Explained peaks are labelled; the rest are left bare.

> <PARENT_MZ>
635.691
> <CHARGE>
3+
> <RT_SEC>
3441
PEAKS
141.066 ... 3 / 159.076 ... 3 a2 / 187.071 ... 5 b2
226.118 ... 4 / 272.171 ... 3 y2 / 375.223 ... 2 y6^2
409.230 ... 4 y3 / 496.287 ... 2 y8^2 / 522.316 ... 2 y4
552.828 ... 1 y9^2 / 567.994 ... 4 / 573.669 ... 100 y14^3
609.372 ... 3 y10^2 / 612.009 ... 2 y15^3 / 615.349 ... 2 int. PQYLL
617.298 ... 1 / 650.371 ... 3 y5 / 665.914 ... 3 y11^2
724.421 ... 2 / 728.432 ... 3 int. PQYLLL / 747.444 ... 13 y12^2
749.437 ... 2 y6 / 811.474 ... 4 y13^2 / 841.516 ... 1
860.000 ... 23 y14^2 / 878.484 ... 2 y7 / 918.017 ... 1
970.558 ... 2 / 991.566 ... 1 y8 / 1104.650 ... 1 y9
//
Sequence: ADPQYLLLLEVQLHPR
Est. probability: 99%
Mods: none; Formula: C88H141N23O24; Theoretical neutral mass: 1904.0520 Da; Matched intensity: 91%; Backbone bonds with an ion: 14 of 15; Precursor neutral mass: 1904.051 Da; Stretches of unproven order: P15-R16

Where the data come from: Sample conditions: run type: standard. How were the ions fragmented? By HCD. Source: synthetic peptides.